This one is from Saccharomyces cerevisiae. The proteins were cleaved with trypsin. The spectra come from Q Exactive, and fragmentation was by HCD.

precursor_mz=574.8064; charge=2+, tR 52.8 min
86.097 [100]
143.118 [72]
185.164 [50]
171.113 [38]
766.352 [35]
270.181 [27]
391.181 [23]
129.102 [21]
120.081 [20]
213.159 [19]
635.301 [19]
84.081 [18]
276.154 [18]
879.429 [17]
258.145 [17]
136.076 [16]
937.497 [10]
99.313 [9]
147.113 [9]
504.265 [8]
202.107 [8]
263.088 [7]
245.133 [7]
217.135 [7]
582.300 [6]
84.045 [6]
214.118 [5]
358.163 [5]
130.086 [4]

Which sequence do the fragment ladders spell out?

The precursor at m/z 574.8064 with charge 2+ has a neutral mass of 1147.598 Da.

y ions: C-terminus first, starting mass water plus a proton (19.018):
y1 147.113: +128.095 = K
y2 276.154: +129.041 = E
y3 391.181: +115.027 = D
y4 504.265: +113.084 = L/I
y5 635.301: +131.036 = M
y6 766.352: +131.051 = M
y7 879.429: +113.077 = L/I
MH+ exceeds the last y ion by 269.18, corresponding to possibly L/I + R

Reading the b ions from the N-terminus, with a proton (1.007) as the start:
b2 171.113: +170.106 = possibly A + V, or G + L/I
b3 270.181: +99.068 = V

Sequence with mass gaps: [gap 170.106]VLMMLDEK. L stands for leucine or isoleucine, which have the same mass.

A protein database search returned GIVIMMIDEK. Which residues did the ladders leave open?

170.106 = GI (calculated 170.106)
The whole peptide comes to 1147.598 Da, against 1147.598 measured.

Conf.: almost certain, 99%
Marked peaks:
ion	m/z
Imm-L/I	86.097
a2+	143.118
int. IV-CO	185.164
b2+	171.113
y6+	766.352
b3+	270.181
y3+	391.181
y1-H2O+	129.102
int. IV	213.159
y5+	635.301
Imm-K-NH3	84.081
y2+	276.154
y7+	879.429
y2-H2O+	258.145
y1+	147.113
y4+	504.265
int. MM	263.088
int. IM	245.133
int. IM-CO	217.135
Imm-E-H2O	84.045
int. IDE	358.163
y1-NH3+	130.086